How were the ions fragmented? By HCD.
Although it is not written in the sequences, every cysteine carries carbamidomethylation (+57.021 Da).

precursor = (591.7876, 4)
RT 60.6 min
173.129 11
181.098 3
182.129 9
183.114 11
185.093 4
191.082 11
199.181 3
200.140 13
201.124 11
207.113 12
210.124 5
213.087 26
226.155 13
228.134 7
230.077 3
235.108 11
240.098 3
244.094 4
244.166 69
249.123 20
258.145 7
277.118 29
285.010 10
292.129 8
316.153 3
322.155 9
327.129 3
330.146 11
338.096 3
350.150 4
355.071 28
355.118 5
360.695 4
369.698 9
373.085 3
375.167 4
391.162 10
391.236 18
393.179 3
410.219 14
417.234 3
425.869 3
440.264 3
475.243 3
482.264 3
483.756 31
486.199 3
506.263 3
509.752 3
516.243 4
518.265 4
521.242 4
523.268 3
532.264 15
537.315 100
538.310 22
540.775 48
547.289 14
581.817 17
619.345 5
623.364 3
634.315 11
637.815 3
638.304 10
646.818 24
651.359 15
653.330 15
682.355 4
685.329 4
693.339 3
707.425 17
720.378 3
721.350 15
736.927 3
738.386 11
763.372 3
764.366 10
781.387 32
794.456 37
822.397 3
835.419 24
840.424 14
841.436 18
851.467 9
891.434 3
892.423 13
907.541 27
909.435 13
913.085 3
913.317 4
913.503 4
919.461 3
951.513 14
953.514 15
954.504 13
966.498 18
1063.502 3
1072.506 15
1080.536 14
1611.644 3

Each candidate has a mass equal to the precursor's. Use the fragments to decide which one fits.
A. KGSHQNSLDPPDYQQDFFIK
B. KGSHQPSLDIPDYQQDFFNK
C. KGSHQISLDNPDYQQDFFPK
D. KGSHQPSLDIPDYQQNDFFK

C. For the b and y ions, the match counts are 1 for A, 1 for B, 17 for C and 1 for D.

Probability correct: 0.99
Fragment ions: y2-18 = 226.155; y2 = 244.166; int. SLD = 316.153; int. DNP = 327.129; b7-18^2 = 360.695; b7^2 = 369.698; int. QDF = 391.162; y3 = 391.236; b4 = 410.219; b8-18^2 = 417.234; b9-17^2 = 475.243; b9^2 = 483.756; b5-17 = 521.242; b10-17^2 = 532.264; y4 = 538.310; b10^2 = 540.775; a6 = 623.364; b12-18^2 = 637.815; b12-17^2 = 638.304; b12^2 = 646.818; b6 = 651.359; y5 = 653.330; b7-18 = 720.378; b7-17 = 721.350; b7 = 738.386; y6-18 = 763.372; y6-17 = 764.366; y6 = 781.387; b8 = 851.467; y7-18 = 891.434; y7-17 = 892.423; y7 = 909.435; b9 = 966.498; b10-17 = 1063.502; y8 = 1072.506; b10 = 1080.536